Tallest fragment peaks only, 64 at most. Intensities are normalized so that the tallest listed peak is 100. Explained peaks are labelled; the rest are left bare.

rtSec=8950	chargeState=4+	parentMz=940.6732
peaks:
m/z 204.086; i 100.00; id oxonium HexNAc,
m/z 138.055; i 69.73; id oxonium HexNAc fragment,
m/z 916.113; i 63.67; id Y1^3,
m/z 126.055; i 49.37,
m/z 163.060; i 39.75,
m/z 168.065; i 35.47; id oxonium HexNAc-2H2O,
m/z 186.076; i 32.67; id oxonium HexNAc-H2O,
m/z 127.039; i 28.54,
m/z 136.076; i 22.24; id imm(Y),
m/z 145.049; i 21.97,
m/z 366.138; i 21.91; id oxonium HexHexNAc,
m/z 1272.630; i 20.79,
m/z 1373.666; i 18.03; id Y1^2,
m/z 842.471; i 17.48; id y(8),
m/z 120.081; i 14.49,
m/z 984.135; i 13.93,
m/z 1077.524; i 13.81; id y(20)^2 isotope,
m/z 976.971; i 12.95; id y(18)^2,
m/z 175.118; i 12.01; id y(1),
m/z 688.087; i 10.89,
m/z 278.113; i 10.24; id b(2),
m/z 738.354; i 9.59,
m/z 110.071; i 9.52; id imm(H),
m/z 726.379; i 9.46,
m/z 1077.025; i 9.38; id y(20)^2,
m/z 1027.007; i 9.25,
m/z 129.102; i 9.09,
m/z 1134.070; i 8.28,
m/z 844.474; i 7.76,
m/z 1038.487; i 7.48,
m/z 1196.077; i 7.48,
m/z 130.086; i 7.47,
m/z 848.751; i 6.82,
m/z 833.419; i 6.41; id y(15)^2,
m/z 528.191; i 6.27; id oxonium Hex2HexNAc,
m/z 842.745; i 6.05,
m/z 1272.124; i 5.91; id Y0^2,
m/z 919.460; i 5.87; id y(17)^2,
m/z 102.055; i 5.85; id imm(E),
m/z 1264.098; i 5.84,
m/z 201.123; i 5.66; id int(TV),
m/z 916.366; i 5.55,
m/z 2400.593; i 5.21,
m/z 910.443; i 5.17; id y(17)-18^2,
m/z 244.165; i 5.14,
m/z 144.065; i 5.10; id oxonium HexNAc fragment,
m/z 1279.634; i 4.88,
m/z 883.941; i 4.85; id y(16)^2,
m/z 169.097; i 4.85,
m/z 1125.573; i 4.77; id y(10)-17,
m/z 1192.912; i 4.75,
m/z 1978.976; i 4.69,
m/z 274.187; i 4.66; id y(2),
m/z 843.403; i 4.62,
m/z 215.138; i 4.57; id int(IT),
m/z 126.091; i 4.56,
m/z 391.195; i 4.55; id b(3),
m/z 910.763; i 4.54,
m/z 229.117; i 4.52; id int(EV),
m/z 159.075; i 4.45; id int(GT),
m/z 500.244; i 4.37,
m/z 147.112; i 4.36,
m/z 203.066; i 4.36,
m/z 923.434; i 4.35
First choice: YN[Glycan:HexNAc2Hex5]ITVDATTDGIHYHPGTAIEVR (good)
Modifications: an N-glycan of composition HexNAc2Hex5 on N2; Chemical formula: C158H247N33O72; Protein: Fibronectin type III domain containing protein (Bm4801, A0A4E9F3V9); Residues: 1681-1703; Order taken from the database: Y1-N2, T4-V5, T9-H15, P16-E21

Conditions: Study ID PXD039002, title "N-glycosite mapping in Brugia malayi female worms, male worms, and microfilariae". The sample was sourced from Brugia malayi. Conditions of this sample: material: whole worms; time: adult male; treatment: PNGase F deglycosylation in 18O water; extract: total tryptic peptides (no enrichment). Digestion protease: trypsin. The mass spectrometer used for acquisition was Q Exactive.